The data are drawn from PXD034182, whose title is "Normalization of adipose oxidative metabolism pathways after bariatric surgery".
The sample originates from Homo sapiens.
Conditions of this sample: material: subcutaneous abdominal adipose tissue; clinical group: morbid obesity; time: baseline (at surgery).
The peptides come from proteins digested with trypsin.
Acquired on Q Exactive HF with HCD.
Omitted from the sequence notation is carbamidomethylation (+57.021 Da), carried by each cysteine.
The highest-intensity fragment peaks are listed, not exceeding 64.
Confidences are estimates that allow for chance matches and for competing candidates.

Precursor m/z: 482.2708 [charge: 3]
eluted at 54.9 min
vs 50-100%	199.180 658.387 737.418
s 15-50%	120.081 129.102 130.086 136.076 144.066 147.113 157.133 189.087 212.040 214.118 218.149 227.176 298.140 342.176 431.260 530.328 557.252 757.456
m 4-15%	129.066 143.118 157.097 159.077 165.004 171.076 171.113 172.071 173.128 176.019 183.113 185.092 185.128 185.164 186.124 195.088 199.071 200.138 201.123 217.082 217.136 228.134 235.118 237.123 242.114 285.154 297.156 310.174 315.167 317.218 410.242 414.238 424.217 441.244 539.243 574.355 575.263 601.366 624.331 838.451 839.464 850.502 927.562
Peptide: DTVTTGLVGAVNVAK
Confidence: 0.99
Alternatives: none close
Modified residues: none | Elemental formula: C62H109N17O22 | Calculated mass: 1443.7933 Da | Matched intensity: 42% | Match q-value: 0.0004 | Observed mass: 1443.791 Da
Fragment annotation:
147.113	y1+
218.149	y2+
317.218	y3+
431.260	y4+
530.328	y5+
601.366	y6+
658.387	y7+
757.456	y8+
927.562	y10+
217.082	b2+
575.263	b6+
129.102	y1-H2O+
130.086	y1-NH3+
200.138	y2-H2O+
201.123	y2-NH3+
414.238	y4-NH3+
199.071	b2-H2O+
298.140	b3-H2O+
557.252	b6-H2O+
189.087	a2+
228.134	internal-VGA
285.154	internal-AVN
342.176	internal-GAVN